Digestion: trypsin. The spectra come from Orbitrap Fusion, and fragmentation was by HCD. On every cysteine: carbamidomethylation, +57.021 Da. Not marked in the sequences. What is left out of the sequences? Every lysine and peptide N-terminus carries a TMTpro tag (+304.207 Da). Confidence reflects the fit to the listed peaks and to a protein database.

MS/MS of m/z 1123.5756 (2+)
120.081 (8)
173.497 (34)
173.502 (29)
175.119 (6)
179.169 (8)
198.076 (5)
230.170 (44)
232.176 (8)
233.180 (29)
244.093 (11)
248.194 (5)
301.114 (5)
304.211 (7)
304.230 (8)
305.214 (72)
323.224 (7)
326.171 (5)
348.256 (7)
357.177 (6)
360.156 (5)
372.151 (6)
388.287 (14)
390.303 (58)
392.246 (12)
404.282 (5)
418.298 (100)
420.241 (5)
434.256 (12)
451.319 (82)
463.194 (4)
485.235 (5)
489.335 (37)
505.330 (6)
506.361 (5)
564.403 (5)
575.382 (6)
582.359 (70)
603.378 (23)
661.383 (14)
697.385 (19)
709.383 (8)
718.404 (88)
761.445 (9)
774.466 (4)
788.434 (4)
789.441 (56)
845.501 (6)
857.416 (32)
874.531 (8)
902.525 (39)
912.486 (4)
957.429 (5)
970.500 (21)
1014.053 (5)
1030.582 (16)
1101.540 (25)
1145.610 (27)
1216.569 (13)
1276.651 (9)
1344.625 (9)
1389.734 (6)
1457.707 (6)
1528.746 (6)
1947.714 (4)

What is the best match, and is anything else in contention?
IANDAIQDMLCDMK - 99%

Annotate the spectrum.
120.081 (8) [?]
173.497 (34) [?]
173.502 (29) [?]
175.119 (6) [?]
179.169 (8) [?]
198.076 (5) [?]
230.170 (44) [?]
232.176 (8) [?]
233.180 (29) [?]
244.093 (11) [QD internal]
248.194 (5) [?]
301.114 (5) [AND internal]
304.211 (7) [?]
304.230 (8) [?]
305.214 (72) [whole tag]
323.224 (7) [?]
326.171 (5) [?]
348.256 (7) [?]
357.177 (6) [IQD internal]
360.156 (5) [DML internal]
372.151 (6) [ANDA internal]
388.287 (14) [?]
390.303 (58) [a1]
392.246 (12) [?]
404.282 (5) [?]
418.298 (100) [b1]
420.241 (5) [?]
434.256 (12) [?]
451.319 (82) [y1]
463.194 (4) [?]
485.235 (5) [?]
489.335 (37) [b2]
505.330 (6) [?]
506.361 (5) [?]
564.403 (5) [?]
575.382 (6) [a3]
582.359 (70) [y2]
603.378 (23) [b3]
661.383 (14) [?]
697.385 (19) [y3]
709.383 (8) [?]
718.404 (88) [b4]
761.445 (9) [a5]
774.466 (4) [?]
788.434 (4) [?]
789.441 (56) [b5]
845.501 (6) [?]
857.416 (32) [y4]
874.531 (8) [a6]
902.525 (39) [b6]
912.486 (4) [?]
957.429 (5) [?]
970.500 (21) [y5]
1014.053 (5) [?]
1030.582 (16) [b7]
1101.540 (25) [y6]
1145.610 (27) [b8]
1216.569 (13) [y7]
1276.651 (9) [b9]
1344.625 (9) [y8]
1389.734 (6) [b10]
1457.707 (6) [y9]
1528.746 (6) [y10]
1947.714 (4) [?]

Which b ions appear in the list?
b1, b2, b3, b4, b5, b6, b7, b8, b9 and b10.

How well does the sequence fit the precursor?
m/z calculated: 1123.5774. Resulting error: -1.6 ppm.

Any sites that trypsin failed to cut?
Count: 0.